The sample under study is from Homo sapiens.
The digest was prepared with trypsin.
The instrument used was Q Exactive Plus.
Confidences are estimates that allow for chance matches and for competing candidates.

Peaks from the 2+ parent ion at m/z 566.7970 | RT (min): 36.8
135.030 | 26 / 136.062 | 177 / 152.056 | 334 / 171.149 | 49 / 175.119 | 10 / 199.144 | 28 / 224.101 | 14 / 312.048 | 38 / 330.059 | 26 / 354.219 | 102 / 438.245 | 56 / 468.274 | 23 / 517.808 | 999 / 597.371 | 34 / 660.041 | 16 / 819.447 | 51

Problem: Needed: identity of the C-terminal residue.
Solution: Arginine (R).

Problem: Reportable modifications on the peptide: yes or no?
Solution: Yes, the peptide is modified: phosphorylation on S8.

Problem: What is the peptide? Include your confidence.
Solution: VVELRPPS(+79.97)R (99%)

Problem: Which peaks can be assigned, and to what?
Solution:
prec-H3PO4++ 517.808
y6-H3PO4++ 354.219
y4-H3PO4 438.245
a2 171.149
b5 597.371
b2 199.144
y8-H3PO4++ 468.274
y1 175.119

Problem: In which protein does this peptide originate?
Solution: PHD and RING finger domain-containing protein 1 (PHRF1, Q9P1Y6), residues 984 to 992.

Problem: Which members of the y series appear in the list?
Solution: y1.

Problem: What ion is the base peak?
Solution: Ion prec-H3PO4++ is the peak at m/z 517.808: the whole peptide after loss of phosphoric acid.